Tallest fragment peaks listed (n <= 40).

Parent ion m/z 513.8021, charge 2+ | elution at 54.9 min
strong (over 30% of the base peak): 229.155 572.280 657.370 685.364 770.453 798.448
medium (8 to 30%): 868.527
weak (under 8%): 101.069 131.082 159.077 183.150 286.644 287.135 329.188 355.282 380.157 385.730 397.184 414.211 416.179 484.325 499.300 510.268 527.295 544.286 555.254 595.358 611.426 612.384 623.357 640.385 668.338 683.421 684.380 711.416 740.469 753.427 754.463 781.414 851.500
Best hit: SAQERLIPL - 99%
PTMs: none
Elemental formula: C45H79N13O14
Theoretical neutral mass: 1025.5869 Da
Error: +2.6 ppm
Explained intensity: 90%
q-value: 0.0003
Organism: Homo sapiens
Measured neutral mass: 1025.590 Da
Order taken from the database: S1-A2, P8-L9
Interpreted peaks:
  131.082 a2
  159.077 b2
  229.155 y2
  286.644 b5++
  287.135 b3
  414.211 internal QER
  416.179 b4
  527.295 internal QERL
  544.286 a5
  555.254 b5-NH3
  572.280 b5
  611.426 y5
  657.370 a6
  668.338 b6-NH3
  685.364 b6
  740.469 y6
  770.453 a7
  798.448 b7
  851.500 y7-NH3
  868.527 y7

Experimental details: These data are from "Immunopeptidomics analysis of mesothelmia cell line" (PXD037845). Sample organism: Homo sapiens. These are peptides measured without any protease digest. Spectra from Orbitrap Fusion.